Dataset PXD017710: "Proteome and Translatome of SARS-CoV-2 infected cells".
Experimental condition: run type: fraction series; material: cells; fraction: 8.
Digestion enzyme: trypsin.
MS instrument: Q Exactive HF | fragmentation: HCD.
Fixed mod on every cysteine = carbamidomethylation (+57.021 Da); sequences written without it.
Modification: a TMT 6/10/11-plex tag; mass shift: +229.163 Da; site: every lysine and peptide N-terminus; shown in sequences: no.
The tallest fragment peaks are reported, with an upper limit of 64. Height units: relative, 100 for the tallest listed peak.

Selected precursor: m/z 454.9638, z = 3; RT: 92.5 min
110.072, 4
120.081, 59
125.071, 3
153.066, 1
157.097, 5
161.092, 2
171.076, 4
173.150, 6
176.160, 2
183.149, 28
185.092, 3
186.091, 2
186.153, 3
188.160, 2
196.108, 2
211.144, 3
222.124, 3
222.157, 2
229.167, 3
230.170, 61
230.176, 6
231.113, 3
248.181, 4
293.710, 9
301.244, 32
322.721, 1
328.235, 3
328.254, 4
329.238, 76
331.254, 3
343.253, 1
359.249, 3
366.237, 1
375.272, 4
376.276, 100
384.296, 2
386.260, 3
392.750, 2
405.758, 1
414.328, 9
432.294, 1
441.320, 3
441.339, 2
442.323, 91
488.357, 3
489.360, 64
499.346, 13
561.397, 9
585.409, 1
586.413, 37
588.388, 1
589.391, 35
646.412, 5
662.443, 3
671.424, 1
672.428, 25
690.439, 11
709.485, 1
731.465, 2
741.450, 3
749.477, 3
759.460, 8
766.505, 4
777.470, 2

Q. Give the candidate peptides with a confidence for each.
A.
1) VIFTSPIK [confident]

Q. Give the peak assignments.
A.
120.081 imm. F
157.097 SP-CO internal
183.149 PI-CO internal
185.092 SP internal
211.144 PI internal
230.170 tag ion
293.710 y_3(2+)
301.244 a_1
329.238 b_1
359.249 y_1-NH3
376.276 y_1
414.328 a_2
442.323 b_2
489.360 y_2
561.397 a_3
586.413 y_3
589.391 b_3
662.443 a_4
672.428 b_4-H2O
690.439 b_4
749.477 a_5
759.460 b_5-H2O
777.470 b_5